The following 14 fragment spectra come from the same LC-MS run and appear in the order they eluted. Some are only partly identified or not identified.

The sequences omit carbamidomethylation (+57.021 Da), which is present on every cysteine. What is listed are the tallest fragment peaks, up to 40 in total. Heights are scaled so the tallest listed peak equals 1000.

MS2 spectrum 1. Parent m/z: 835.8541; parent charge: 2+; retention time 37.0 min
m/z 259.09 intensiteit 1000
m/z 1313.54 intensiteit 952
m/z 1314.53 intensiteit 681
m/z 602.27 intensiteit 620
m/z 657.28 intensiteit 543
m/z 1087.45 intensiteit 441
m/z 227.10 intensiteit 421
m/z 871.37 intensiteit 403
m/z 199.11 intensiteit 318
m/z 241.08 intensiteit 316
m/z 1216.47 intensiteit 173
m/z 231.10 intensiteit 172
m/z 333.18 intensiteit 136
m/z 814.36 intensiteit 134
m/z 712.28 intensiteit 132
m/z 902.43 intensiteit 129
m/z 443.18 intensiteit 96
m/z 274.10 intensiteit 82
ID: EEVPESEGPDGPDGEK 0.90
PTMs: none
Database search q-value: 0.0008
Fragment ions: 259.09 (b2+); 1313.54 (y13+); 602.27 (y6+); 657.28 (y13++); 1087.45 (y11+); 227.10 (internal PE); 871.37 (y9+); 199.11 (internal PE-CO); 241.08 (b2-H2O+); 231.10 (a2+); 333.18 (y3+); 814.36 (y8+); 274.10 (internal SEG)

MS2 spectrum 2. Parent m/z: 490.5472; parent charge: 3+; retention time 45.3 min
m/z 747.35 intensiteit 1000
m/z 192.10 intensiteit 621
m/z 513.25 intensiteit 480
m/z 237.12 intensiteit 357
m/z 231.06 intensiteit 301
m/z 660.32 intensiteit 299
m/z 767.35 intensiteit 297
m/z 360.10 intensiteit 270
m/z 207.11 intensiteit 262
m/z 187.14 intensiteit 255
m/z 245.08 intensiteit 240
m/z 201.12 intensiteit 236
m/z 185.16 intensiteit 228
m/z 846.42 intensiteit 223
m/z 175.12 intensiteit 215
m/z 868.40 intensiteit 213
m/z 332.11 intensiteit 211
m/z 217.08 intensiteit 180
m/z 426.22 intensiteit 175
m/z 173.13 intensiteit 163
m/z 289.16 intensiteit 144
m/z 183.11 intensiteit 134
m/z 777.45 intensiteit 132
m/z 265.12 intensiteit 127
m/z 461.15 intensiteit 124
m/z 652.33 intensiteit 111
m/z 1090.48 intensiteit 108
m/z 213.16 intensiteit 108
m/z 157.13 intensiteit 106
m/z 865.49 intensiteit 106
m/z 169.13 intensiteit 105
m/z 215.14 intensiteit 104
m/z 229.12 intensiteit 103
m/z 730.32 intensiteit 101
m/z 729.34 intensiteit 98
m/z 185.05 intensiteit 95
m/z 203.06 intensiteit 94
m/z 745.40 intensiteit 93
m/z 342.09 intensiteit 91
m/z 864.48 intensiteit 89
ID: YTDDEVSFSHNR 0.99
PTMs: none
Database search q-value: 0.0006
Fragment ions: 747.35 (y6+); 513.25 (y4+); 237.12 (a2+); 660.32 (y5+); 360.10 (internal DDE); 846.42 (y7+); 175.12 (y1+); 332.11 (internal TDD); 426.22 (y3+); 289.16 (y2+); 265.12 (b2+); 461.15 (internal TDDE); 1090.48 (y9+); 730.32 (y6-NH3+); 729.34 (y6-H2O+); 342.09 (internal DDE-H2O)

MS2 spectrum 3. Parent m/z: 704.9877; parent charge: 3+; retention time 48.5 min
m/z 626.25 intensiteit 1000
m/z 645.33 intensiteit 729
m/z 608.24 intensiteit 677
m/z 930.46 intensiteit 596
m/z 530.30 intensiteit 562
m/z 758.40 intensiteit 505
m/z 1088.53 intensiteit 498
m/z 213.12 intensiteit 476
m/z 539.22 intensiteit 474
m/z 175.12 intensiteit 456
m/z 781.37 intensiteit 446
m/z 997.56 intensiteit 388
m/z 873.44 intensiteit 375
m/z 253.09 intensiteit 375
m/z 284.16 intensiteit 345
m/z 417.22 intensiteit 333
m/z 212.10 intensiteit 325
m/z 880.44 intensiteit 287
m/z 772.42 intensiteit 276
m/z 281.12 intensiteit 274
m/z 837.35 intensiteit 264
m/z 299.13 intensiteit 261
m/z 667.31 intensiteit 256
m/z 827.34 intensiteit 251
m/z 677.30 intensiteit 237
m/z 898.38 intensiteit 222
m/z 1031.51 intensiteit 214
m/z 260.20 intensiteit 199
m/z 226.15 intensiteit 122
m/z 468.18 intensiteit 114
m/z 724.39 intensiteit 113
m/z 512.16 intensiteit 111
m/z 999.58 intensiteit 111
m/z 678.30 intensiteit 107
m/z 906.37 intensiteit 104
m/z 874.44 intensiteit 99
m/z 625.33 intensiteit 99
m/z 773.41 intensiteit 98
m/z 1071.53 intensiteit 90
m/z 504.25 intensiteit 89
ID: HDSQASPNSTGTGDLDLNQR 0.99
PTMs: none
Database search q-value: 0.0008
Fragment ions: 626.25 (b6+); 645.33 (y5+); 608.24 (b6-H2O+); 930.46 (y8+); 530.30 (y4+); 758.40 (y6+); 1088.53 (y10+); 539.22 (b5+); 175.12 (y1+); 873.44 (y7+); 253.09 (b2+); 417.22 (y3+); 212.10 (internal PN); 281.12 (internal SPN-H2O); 837.35 (b8+); 299.13 (internal SPN); 1031.51 (y9+); 468.18 (b4+); 906.37 (b9-H2O+)

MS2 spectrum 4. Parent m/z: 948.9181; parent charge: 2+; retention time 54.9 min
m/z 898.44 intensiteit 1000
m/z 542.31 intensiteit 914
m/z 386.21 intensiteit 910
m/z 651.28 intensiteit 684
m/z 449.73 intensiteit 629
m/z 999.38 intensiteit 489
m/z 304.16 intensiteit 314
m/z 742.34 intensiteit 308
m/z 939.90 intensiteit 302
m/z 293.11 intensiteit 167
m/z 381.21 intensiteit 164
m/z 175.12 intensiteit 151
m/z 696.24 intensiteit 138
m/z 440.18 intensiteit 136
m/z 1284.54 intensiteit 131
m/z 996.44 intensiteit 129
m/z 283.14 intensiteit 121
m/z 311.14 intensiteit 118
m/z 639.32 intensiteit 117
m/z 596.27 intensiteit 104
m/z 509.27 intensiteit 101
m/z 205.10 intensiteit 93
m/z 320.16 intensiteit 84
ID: FGVYEGCADGSPDRPGGR 0.90
PTMs: only the fixed ones
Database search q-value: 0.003
Fragment ions: 898.44 (y9+); 542.31 (y5+); 386.21 (y4+); 651.28 (y13++); 449.73 (y9++); 999.38 (b9+); 304.16 (b3+); 939.90 (precursor-H2O++); 293.11 (internal YE); 175.12 (y1+); 1284.54 (y13-NH3+); 996.44 (y10-NH3+); 596.27 (b5+); 205.10 (b2+); 320.16 (internal GVY)

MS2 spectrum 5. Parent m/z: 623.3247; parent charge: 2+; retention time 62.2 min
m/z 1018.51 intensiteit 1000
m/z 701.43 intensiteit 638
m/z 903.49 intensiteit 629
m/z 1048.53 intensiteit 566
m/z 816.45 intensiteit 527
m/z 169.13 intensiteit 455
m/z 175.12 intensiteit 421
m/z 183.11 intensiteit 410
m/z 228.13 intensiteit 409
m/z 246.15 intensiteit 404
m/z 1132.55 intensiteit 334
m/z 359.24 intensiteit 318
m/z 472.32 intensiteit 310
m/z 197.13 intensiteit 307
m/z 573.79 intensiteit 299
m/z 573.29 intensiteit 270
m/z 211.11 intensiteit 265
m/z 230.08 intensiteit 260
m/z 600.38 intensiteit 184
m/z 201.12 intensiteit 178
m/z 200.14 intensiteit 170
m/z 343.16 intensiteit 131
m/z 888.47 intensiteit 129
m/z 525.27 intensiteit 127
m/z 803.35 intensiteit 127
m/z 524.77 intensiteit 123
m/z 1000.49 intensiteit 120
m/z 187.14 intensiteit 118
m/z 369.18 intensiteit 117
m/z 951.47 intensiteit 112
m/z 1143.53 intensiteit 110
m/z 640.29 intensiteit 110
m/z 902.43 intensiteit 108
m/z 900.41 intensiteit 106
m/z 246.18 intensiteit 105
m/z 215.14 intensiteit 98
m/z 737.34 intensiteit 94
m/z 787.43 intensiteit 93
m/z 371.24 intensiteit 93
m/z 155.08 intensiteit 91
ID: LNDSDTQLLAR 0.99
PTMs: none
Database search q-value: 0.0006
Fragment ions: 1018.51 (y9+); 701.43 (y6+); 903.49 (y8+); 816.45 (y7+); 175.12 (y1+); 228.13 (b2+); 246.15 (y2+); 1132.55 (y10+); 359.24 (y3+); 472.32 (y4+); 211.11 (b2-NH3+); 230.08 (internal ND); 600.38 (y5+); 200.14 (a2+); 343.16 (b3+); 1000.49 (b9+)

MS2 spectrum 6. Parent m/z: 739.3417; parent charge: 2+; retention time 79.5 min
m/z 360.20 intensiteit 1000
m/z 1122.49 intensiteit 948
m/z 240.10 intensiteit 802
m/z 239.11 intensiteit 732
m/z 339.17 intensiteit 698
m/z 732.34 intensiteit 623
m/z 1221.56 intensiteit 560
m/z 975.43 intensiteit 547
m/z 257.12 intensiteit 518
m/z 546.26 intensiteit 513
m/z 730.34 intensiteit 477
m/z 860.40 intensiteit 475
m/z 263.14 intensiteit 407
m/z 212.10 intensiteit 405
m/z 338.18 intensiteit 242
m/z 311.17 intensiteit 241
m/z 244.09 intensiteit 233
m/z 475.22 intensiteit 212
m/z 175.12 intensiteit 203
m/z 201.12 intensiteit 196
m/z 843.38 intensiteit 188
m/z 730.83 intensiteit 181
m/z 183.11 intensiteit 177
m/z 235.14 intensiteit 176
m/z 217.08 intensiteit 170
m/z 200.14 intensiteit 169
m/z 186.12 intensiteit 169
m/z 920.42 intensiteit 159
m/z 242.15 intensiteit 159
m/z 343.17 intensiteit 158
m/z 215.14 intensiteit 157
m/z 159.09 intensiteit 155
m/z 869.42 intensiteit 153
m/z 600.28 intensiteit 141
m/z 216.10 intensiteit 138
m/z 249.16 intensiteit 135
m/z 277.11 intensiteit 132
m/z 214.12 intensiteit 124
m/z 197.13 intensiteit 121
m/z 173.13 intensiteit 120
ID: QQVFDQWADQGR 0.99
PTMs: none
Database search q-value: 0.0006
Fragment ions: 360.20 (y3+); 1122.49 (y9+); 240.10 (b2-NH3+); 239.11 (b2-H2O+); 339.17 (b3-NH3+); 732.34 (y6+); 1221.56 (y10+); 975.43 (y8+); 257.12 (b2+); 546.26 (y5+); 860.40 (y7+); 338.18 (b3-H2O+); 244.09 (internal DQ); 475.22 (y4+); 175.12 (y1+); 730.83 (precursor-NH3++); 343.17 (y3-NH3+); 159.09 (imm. W); 600.28 (b5-H2O+); 216.10 (internal DQ-CO)

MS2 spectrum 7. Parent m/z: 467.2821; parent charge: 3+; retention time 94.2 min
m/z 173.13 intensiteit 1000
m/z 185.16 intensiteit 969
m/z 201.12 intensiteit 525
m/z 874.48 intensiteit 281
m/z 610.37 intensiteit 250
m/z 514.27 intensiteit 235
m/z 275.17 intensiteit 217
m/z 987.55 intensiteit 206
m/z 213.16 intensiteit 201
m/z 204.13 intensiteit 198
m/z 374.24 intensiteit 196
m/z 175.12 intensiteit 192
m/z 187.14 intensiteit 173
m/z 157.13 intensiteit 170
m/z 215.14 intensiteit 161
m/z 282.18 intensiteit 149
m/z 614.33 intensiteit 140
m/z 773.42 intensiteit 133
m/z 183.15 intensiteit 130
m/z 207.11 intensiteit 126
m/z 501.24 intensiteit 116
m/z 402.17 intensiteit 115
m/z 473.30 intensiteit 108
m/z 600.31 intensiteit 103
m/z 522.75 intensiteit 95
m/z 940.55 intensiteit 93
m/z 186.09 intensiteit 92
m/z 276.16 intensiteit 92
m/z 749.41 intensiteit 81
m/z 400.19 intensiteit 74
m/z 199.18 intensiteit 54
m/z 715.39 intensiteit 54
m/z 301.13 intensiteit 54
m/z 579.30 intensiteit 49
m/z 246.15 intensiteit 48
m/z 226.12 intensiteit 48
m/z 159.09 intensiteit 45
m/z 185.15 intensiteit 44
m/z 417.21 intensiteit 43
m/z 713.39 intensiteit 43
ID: LVSILTYHVVAGK 0.99
PTMs: none
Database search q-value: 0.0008
Fragment ions: 173.13 (internal SI-CO); 185.16 (a2+); 201.12 (internal SI); 874.48 (y8+); 610.37 (y6+); 275.17 (y3+); 987.55 (y9+); 213.16 (b2+); 204.13 (y2+); 374.24 (y4+); 187.14 (internal LT-CO); 215.14 (internal LT); 282.18 (b3-H2O+); 773.42 (y7+); 501.24 (internal TYHV); 402.17 (internal TYH); 473.30 (y5+); 301.13 (internal YH)

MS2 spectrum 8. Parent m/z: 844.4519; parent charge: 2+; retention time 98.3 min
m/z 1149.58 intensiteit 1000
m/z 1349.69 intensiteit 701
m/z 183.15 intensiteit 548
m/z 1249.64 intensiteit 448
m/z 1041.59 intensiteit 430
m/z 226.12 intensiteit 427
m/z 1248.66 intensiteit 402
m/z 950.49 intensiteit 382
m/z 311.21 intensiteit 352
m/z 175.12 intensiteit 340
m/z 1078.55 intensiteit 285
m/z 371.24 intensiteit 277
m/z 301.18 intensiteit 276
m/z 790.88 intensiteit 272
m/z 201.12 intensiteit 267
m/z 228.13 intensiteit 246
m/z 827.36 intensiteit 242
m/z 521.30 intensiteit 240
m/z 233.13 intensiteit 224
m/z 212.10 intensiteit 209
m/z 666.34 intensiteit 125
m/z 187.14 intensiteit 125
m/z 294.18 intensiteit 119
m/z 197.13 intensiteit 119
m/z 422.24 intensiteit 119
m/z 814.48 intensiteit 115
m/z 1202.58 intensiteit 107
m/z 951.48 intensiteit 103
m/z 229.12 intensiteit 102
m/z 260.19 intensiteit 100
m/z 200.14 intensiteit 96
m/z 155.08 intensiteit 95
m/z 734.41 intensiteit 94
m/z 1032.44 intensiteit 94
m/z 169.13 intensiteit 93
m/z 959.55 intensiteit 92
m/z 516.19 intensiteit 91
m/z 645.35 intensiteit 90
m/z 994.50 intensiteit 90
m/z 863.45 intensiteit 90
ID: AGPITVAQSESYLPVR 0.99
PTMs: none
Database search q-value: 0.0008
Fragment ions: 1149.58 (y10+); 1349.69 (y12+); 226.12 (b3+); 1248.66 (y11+); 950.49 (y8+); 175.12 (y1+); 1078.55 (y9+); 371.24 (y3+); 201.12 (internal TV); 521.30 (b6-H2O+); 666.34 (y12-H2O++); 197.13 (internal PV); 422.24 (b5-H2O+); 155.08 (internal GP); 734.41 (y6+); 169.13 (internal PV-CO); 863.45 (y7+)

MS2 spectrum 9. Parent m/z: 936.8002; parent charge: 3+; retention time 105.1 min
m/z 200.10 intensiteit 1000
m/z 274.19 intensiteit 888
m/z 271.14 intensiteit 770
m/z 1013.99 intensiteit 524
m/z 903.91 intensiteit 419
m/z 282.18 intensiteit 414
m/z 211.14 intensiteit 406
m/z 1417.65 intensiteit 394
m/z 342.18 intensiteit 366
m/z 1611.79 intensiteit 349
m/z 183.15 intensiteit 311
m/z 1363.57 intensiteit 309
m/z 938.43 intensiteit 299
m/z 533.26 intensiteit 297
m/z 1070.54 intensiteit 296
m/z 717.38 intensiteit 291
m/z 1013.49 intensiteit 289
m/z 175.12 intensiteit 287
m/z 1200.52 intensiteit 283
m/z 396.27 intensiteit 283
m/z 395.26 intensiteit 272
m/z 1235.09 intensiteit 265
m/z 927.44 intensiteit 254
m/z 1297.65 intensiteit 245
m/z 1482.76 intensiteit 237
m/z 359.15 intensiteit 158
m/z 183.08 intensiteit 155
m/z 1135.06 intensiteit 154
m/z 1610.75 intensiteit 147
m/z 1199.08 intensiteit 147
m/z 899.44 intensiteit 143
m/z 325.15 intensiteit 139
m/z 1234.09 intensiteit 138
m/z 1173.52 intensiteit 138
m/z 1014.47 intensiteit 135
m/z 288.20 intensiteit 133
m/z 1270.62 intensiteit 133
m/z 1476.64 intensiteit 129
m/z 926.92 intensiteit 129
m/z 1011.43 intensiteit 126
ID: AQAAAQEITQSVENASGHNAIALSGDVR 0.90
PTMs: none
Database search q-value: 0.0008
Fragment ions: 200.10 (b2+); 274.19 (y2+); 271.14 (b3+); 1013.99 (y20++ 13C); 342.18 (b4+); 533.26 (y5+); 717.38 (y7+); 1013.49 (y20++); 175.12 (y1+); 359.15 (internal SGDV); 183.08 (b2-NH3+); 325.15 (b4-NH3+)

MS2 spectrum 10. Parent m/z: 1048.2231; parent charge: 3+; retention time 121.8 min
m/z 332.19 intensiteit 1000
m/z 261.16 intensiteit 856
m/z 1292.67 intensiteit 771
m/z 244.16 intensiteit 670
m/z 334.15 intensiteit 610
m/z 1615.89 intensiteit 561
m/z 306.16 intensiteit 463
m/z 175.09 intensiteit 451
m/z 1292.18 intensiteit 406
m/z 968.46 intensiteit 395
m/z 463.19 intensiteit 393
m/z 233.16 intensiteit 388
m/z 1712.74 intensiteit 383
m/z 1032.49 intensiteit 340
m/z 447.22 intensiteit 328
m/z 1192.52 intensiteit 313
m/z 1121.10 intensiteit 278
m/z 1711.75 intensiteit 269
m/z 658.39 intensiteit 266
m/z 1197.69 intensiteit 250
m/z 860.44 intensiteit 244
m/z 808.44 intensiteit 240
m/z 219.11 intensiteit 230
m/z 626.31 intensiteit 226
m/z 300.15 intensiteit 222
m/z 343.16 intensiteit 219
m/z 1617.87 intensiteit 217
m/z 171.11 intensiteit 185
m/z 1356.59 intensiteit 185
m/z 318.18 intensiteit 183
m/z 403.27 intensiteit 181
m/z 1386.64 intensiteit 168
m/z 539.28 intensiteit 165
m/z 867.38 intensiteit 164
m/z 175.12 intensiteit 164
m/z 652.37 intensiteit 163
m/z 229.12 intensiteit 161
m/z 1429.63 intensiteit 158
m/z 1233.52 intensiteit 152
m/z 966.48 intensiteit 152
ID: IFAVEPSASPVISGGDPSPHPIQGIGAGFIPK 0.60
Fragment ions: 332.19 (b3+); 261.16 (b2+); 1292.67 (y27++ 13C); 244.16 (y2+); 1615.89 (y16+); 1292.18 (y27++); 233.16 (a2+); 447.22 (internal FAVE); 1121.10 (y23++); 1197.69 (y12+); 808.44 (y16++); 300.15 (internal AVE); 343.16 (internal PSAS); 318.18 (internal FAV); 539.28 (internal PSASPV)

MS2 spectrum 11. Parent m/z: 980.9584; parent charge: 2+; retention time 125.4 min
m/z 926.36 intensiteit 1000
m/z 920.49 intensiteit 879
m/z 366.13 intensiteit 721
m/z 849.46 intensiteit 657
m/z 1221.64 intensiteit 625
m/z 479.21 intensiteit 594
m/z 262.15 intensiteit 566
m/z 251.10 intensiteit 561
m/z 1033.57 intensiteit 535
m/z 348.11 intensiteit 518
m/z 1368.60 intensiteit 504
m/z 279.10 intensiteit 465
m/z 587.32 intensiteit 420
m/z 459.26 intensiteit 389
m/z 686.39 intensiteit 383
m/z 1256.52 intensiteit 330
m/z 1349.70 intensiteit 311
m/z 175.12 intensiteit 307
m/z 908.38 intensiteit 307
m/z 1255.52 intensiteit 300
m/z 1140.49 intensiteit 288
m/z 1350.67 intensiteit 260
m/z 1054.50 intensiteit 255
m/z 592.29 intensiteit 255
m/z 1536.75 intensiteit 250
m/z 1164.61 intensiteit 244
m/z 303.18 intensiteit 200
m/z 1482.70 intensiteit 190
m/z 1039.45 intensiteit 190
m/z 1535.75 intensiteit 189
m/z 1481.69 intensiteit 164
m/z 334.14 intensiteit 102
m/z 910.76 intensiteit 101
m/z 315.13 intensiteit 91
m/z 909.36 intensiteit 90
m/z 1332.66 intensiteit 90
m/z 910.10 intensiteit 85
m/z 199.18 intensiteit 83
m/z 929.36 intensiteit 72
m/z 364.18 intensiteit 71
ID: DYFGEQGMLAYVQGVQR 0.90
PTMs: none
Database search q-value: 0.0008
Fragment ions: 920.49 (y8+); 849.46 (y7+); 1221.64 (y11+); 251.10 (a2+); 1033.57 (y9+); 279.10 (b2+); 587.32 (y5+); 459.26 (y4+); 686.39 (y6+); 1349.70 (y12+); 175.12 (y1+); 1536.75 (y14+ 13C); 1164.61 (y10+); 303.18 (y2+); 1535.75 (y14+); 334.14 (internal FGE); 315.13 (internal GEQ); 1332.66 (y12-NH3+)

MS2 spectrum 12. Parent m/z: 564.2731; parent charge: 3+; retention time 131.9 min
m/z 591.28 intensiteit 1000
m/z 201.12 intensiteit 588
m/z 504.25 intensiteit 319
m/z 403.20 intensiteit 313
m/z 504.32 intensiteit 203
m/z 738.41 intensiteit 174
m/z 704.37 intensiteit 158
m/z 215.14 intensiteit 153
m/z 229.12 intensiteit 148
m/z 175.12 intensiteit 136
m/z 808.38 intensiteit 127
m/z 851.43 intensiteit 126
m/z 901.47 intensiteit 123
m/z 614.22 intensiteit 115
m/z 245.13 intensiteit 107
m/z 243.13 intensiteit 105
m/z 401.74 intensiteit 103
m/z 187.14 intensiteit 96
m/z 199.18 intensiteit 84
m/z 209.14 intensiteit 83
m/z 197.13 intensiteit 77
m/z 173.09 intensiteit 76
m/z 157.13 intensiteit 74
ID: IEDFATYFLSTGGNR 0.99
PTMs: none
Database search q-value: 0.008
Fragment ions: 591.28 (y6+); 201.12 (internal LS); 504.25 (y5+); 403.20 (y4+); 704.37 (y7+); 215.14 (a2+); 175.12 (y1+); 851.43 (y8+); 243.13 (b2+); 173.09 (internal AT)

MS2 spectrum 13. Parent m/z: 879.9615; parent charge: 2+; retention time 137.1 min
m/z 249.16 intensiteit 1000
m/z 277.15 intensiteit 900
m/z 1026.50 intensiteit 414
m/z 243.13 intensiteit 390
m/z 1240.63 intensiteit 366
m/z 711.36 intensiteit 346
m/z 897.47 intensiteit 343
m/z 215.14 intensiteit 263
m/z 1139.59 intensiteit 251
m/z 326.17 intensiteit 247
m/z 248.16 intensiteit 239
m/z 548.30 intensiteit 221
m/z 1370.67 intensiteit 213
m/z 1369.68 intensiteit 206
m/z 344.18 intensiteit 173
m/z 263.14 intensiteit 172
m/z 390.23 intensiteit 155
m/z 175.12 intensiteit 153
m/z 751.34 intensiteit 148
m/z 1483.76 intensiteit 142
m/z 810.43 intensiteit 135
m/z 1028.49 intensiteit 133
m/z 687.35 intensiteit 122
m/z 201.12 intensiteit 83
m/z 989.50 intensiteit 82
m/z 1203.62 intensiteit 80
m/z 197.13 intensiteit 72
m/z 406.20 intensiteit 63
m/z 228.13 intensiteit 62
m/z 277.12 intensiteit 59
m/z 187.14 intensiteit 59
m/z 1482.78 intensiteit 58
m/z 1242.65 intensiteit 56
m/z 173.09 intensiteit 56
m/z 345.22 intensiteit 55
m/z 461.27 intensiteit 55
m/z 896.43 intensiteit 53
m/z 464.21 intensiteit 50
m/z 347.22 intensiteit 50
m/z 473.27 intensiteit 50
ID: LYLETLESVYSNVTK 0.99
PTMs: none
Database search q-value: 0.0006
Fragment ions: 249.16 (a2+); 277.15 (b2+); 1026.50 (y9+); 243.13 (internal LE); 1240.63 (y11+); 711.36 (y6+); 897.47 (y8+); 215.14 (internal TL); 1139.59 (y10+); 326.17 (internal LET-H2O); 248.16 (y2+); 548.30 (y5+); 1370.67 (y12+ 13C); 1369.68 (y12+); 344.18 (internal LET); 263.14 (internal VY); 390.23 (b3+); 810.43 (y7+); 201.12 (internal VT); 197.13 (internal TL-H2O); 406.20 (internal YLE); 187.14 (internal TL-CO); 1482.78 (y13+); 461.27 (y4+); 464.21 (internal VYSN); 347.22 (y3+)

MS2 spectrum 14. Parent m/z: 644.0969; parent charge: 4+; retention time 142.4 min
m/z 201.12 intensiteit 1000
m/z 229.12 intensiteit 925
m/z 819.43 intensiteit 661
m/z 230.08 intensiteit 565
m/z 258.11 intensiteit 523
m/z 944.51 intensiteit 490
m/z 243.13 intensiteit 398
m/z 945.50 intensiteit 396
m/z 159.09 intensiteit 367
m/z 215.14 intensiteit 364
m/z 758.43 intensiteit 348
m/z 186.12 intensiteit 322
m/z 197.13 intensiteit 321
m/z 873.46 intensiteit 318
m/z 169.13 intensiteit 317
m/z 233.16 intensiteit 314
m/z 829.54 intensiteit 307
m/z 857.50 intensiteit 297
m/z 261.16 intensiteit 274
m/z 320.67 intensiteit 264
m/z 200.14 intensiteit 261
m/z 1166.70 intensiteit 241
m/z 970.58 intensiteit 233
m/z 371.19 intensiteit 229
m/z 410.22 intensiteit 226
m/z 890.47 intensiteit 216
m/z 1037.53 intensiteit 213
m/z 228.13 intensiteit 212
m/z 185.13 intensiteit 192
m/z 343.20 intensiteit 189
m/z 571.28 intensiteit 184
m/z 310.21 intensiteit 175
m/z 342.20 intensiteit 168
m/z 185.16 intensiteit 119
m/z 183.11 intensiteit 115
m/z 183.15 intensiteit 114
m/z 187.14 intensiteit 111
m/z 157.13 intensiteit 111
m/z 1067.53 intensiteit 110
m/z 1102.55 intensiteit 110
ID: AADLVDALKGDGPLTVFAPTNAAFAK 0.60
Fragment ions: 201.12 (y2-NH3+); 819.43 (y8+); 230.08 (internal GDG); 258.11 (b3+); 200.14 (y2-H2O+); 371.19 (b4+); 410.22 (y8++); 890.47 (y9+); 1037.53 (y10+); 183.11 (y3++)

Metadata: The proteins had been digested by trypsin. Instrument | Q Exactive.